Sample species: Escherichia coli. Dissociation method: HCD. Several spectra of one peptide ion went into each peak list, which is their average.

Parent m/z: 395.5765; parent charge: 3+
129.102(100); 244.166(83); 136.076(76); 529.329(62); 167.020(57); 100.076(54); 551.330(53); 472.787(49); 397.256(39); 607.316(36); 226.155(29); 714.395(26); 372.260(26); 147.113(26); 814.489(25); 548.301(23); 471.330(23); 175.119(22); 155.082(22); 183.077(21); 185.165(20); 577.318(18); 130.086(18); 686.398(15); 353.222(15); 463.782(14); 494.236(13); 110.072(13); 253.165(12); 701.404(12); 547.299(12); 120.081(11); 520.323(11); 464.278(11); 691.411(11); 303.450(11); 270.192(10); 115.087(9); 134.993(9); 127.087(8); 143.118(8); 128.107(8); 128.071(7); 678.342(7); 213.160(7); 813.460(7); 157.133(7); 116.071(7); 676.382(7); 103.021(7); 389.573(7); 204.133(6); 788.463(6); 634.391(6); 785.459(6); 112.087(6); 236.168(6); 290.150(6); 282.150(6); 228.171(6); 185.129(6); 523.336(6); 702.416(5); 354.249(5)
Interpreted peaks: y1 +K (147.113), y2 +P (244.166), y3 +K (372.260), y4 +V (471.330), y4++ (236.168), y5 +Y (634.391), y6 +G (691.411), y7 +P (788.463), y8++ +R (472.787), y9++ +L (529.329), y9+++ (353.222), b1 +[Formyl]-V (128.071), b3 +LR (397.256), b5 +PG (551.330), b6 +Y (714.395), b7 +V (813.460), y1-H2O (129.102), y1-NH3 (130.086), y2-H2O (226.155), y3-H2O (354.249), y8-NH3++ (464.278), a1 (100.076), a2 (213.160), a5 (523.336), a6 (686.398), a7 (785.459), prec-H2O+++ (389.573), int PG-CO (127.087), int PG (155.082), int VK (228.171), int LR (270.192), imm. R-NH3 (112.087), imm. Y (136.076)
Matches:
1. [Formyl]-VLRPGYVKPK (prob. 0.99)
Chemical formula: C56H93N15O13 | Calculated mass: 1183.7077 Da | Intensity explained: 66% | Residues the ladder does not order: none